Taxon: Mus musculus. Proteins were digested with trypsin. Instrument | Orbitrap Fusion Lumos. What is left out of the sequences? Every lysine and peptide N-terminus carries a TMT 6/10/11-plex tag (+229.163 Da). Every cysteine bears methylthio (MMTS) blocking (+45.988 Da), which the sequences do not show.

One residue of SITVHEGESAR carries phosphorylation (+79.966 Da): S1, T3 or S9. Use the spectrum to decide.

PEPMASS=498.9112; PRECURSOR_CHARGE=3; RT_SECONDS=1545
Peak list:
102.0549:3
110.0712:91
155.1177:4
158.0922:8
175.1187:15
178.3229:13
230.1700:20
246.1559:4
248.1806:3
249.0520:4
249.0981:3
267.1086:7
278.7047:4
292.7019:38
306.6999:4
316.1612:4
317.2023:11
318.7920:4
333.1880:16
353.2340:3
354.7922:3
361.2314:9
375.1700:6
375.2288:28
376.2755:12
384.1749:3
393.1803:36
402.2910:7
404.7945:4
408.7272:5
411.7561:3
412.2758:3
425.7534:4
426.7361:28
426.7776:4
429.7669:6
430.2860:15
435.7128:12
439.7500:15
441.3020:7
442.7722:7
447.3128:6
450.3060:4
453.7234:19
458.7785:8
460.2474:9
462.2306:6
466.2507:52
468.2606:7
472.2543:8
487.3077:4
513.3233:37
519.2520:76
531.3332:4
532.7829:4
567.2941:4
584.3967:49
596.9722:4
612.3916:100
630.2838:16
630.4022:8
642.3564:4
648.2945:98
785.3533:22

Ion evidence (b1 at 317.2023 and b2 at 430.2860) fits T3, not S1. When tested against y7 2+ at 393.1803, y5 at 519.2520 and y6 at 648.2945, the placement at T3 holds and the placement at S9 does not. The modification sits at T3, so the peptide is SIT(+79.97)VHEGESAR.

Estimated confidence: confident
Peak identities:
* 102.0549 = Imm-E
* 110.0712 = Imm-H
* 158.0922 = y1-NH3
* 175.1187 = y1
* 230.1700 = intact tag
* 246.1559 = y2
* 249.0981 = internal HE-H2O
* 267.1086 = internal HE
* 316.1612 = y3-NH3
* 317.2023 = b1
* 333.1880 = y3
* 375.2288 = b5-H3PO4 2+
* 384.1749 = y7-H2O 2+
* 393.1803 = y7 2+
* 402.2910 = a2
* 412.2758 = b2-H2O
* 430.2860 = b2
* 439.7500 = b6-H3PO4 2+
* 462.2306 = y4
* 466.2507 = precursor-H3PO4 3+
* 468.2606 = b7-H3PO4 2+
* 513.3233 = b3-H3PO4
* 519.2520 = y5
* 532.7829 = b8-H3PO4 2+
* 612.3916 = b4-H3PO4
* 630.2838 = y6-H2O
* 648.2945 = y6
* 785.3533 = y7